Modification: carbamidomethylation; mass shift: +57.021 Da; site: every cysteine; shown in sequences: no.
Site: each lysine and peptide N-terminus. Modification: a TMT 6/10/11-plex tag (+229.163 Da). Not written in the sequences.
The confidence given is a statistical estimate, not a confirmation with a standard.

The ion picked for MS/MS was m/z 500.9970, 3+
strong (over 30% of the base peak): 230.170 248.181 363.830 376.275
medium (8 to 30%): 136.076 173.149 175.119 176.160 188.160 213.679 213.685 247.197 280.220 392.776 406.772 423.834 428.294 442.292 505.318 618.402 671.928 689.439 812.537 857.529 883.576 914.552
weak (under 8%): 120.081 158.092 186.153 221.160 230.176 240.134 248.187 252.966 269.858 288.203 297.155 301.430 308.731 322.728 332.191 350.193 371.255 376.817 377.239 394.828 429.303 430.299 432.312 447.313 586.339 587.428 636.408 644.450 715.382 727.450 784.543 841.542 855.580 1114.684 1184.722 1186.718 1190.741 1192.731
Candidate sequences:
#1 AGPKALEK	fairly confident, 95%
Modifications: only the fixed ones
Elemental formula: C60[13C]12H124N13[15N]3O17
Theoretical neutral mass: 1499.9644 Da
Mass error: +3.2 ppm
Explained intensity: 35%
Bonds covered: 4 of 7
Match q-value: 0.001
Taxon: Mus musculus
Observed mass: 1499.969 Da
Order not shown by the fragments: A1-K4
Marked peaks: 376.275 y1 +K, 505.318 y2 +E, 618.402 y3 +L, 689.439 y4 +A, 812.537 b4, 406.772 b4²⁺, 883.576 b5 +A, 442.292 b5²⁺, 784.543 a4, 855.580 a5, 230.170 tag ion

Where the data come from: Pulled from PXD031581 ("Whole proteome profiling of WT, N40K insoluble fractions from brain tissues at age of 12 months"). Species of origin: Mus musculus. Cleaved with trypsin. Tandem mass spectra were obtained on Q Exactive HF by means of HCD fragmentation.